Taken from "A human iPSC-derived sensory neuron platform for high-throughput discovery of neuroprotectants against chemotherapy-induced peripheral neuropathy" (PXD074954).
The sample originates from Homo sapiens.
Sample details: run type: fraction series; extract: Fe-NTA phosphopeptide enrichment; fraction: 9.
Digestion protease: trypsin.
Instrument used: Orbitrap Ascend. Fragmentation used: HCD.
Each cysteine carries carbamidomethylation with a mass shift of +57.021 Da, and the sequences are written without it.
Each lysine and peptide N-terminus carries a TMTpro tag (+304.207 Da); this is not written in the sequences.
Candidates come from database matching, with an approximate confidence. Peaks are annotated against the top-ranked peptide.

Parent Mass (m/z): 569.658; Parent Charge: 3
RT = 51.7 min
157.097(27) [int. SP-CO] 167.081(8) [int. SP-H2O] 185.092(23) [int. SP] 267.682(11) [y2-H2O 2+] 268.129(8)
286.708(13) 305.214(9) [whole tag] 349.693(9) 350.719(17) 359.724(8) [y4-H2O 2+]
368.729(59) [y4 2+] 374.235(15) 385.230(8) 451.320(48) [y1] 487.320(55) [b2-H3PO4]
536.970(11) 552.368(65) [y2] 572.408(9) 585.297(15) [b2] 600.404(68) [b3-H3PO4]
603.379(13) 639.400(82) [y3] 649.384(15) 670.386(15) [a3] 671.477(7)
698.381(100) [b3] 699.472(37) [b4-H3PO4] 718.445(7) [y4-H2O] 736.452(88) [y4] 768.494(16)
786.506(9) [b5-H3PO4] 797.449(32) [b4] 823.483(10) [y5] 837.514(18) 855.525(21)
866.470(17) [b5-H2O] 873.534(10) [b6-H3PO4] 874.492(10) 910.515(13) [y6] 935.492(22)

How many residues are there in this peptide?
Its length is 10 residues.

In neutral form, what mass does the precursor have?
1705.952 Da. Working: subtract the proton mass 1.00728 from the m/z, then multiply by 3.

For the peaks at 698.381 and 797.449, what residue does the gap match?
The difference is 99.068, which corresponds to valine (V), residue mass 99.068.

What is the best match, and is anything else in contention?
{"S[+79.9663]LLVSSPSTK": "near certain"}

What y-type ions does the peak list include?
y1, y2, y3, y4, y5 and y6.